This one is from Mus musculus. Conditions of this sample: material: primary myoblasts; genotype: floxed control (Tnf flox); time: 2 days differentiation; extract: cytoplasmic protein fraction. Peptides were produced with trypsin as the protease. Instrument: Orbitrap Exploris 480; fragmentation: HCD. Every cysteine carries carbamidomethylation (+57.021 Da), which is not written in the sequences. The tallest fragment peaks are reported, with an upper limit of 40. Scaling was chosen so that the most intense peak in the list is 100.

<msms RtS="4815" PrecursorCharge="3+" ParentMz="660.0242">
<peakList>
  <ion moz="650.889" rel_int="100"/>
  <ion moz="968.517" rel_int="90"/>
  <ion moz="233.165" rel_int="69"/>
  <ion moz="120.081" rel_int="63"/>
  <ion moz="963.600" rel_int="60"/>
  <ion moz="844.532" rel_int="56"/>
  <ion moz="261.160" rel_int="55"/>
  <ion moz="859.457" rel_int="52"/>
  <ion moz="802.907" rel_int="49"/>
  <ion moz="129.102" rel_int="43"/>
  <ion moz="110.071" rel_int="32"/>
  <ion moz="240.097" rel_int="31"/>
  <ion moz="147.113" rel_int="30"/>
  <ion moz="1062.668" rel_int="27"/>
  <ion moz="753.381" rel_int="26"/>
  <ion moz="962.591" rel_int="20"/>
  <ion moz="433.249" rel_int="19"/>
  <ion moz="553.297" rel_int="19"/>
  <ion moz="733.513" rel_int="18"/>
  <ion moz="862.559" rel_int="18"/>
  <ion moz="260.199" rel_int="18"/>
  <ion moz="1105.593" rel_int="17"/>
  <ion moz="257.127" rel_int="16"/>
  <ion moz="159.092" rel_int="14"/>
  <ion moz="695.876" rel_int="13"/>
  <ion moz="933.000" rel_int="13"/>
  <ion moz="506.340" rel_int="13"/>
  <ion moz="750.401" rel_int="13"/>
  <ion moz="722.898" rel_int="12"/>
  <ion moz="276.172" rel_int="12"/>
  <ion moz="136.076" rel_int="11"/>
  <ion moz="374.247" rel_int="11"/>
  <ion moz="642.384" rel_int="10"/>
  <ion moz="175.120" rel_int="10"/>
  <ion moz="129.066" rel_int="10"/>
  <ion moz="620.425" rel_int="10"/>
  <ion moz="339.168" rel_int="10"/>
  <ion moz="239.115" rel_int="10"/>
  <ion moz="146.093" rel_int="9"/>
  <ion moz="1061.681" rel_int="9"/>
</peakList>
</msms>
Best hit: IFIVDVWHPELTPQQR
Reliability: secure, 99%
Also possible: none
Modifications: none | Calculated monoisotopic mass: 1977.0472 Da | Matched intensity: 49% | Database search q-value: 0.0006 | Source protein: Aspartyl/asparaginyl beta-hydroxylase (Asph, Q8BSY0) | Residues: 720-735 | Organism: Mus musculus | Observed mass: 1977.051 Da
Identified fragments:
- y8, 968.517
- a2, 233.165
- immonium F, 120.081
- b2, 261.160
- y14(2+), 859.457
- y13(2+), 802.907
- immonium H, 110.071
- y12(2+), 753.381
- y9(2+), 553.297
- y9, 1105.593
- int. QQ, 257.127
- immonium W, 159.092
- y11(2+), 695.876
- y15(2+), 933.000
- b3, 374.247
- y1, 175.120